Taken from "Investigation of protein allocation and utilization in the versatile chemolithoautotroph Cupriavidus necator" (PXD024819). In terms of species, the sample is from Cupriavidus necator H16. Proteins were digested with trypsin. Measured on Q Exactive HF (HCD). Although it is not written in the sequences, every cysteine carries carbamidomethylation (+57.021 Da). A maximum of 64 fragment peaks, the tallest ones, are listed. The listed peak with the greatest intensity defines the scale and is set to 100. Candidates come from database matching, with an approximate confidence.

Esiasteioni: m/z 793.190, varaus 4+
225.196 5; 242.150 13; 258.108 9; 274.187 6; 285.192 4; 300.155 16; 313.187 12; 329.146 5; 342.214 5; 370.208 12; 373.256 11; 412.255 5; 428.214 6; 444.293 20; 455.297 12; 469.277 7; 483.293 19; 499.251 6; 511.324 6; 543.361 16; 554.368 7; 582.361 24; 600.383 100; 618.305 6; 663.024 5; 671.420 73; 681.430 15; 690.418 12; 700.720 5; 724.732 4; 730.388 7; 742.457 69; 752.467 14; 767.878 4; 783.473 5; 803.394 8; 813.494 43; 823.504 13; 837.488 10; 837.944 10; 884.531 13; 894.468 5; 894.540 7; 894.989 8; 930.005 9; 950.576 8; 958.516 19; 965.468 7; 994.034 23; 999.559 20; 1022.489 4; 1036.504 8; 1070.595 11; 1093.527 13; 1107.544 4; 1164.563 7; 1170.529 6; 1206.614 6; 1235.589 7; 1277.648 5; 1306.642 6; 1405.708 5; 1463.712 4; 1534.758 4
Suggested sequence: AGIAGLVVAAAGN(deam)GSVHEVLAGALADAAAAGVAVVR
Reliability: 0.85
Also possible: nothing close
Formula: C138H233N41O44 | Calculated mass: 3168.7255 Da | Cleavages seen: 24 of 35 | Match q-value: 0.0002 | Precursor neutral mass: 3168.731 Da | Residues whose order the peaks leave open: A1-I3, G12-V19, L20-A21, V35-R36
Annotation: 242.15 [b3], 258.11 [int. ADA], 274.19 [y2], 285.19 [a4], 300.16 [int. LAD], 313.19 [b4], 329.15 [int. ADAA], 342.21 [a5], 370.21 [b5], 373.26 [y3], 444.29 [y4], 455.30 [a6], 483.29 [b6], 543.36 [y5], 554.37 [a7], 582.36 [b7], 600.38 [y6], 671.42 [y7], 681.43 [b8], 742.46 [y8], 752.47 [b9], 813.49 [y9], 823.50 [b10], 837.94 [b19++], 884.53 [y10], 894.54 [b11], 930.01 [b21++], 958.52 [b22++], 994.03 [b23++], 999.56 [y11], 1070.60 [y12]